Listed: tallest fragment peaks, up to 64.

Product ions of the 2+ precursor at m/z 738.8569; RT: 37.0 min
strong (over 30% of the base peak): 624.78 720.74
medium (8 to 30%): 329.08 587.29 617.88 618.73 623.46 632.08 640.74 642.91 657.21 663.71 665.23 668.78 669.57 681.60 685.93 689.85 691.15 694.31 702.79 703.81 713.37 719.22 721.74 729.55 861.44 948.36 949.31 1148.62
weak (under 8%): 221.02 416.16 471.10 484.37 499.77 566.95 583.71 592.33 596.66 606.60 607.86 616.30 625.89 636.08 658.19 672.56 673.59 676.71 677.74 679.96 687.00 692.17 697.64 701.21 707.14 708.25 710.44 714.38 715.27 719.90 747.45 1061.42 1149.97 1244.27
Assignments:
y7	861.44
y8	948.36
y9	1061.42
y11++	632.08
b4	416.16
b6	616.30
b7-H2O	713.37
y3 or b3	329.08
y10 or b10	1148.62
y8 isotope	949.31
Potential peptides:
1. TLNSLSDKC[Carbamidomethyl]EPGR [99%]
Modifications: carbamidomethylation on C9
Precursor error: -3.1 ppm
Share of listed intensity explained: 19%
Bonds covered: 4 of 12
Order taken from the database: T1-L2, N3-S4, D7-R13

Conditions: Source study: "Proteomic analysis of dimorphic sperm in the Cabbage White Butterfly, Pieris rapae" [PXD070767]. Sample source (organism): Pieris rapae rapae. Experimental condition: health: wild-caught adult male. Digestion enzyme: trypsin. Spectra from Orbitrap Fusion Lumos, fragmentation method CID. The fragment scans are low resolution (about ±0.5 m/z).